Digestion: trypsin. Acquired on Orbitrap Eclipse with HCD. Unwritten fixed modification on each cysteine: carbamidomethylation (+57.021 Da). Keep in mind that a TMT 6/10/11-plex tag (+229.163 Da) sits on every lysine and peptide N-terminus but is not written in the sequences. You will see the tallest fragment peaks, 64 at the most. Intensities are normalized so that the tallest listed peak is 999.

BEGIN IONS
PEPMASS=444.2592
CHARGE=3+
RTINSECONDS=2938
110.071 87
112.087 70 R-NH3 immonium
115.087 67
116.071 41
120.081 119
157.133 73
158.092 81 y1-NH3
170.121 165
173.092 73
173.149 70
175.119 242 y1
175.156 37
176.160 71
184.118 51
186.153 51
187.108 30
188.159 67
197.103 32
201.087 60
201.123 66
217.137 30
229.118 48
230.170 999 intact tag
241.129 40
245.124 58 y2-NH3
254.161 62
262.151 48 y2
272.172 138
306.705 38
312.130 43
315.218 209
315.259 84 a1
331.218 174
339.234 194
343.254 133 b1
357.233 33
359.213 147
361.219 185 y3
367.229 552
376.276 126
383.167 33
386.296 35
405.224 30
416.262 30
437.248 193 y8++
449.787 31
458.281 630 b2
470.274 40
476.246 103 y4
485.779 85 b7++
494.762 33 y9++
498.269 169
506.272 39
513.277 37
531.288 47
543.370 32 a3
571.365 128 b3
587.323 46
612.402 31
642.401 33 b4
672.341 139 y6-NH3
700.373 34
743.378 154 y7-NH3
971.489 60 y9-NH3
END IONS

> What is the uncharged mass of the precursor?
The expression (m/z − 1.00728) × 3 evaluates to 1329.756 Da.

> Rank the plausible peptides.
{"IDIAGRDVSR": "confident, 99%"}

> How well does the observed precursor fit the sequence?
The m/z should be 444.2595 in theory, so the error is -0.7 ppm.

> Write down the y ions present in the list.
y1, y2, y3, y4, y8 and y9.

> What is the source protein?
Alpha-centractin (Actr1a, P61164), residues 183 to 192.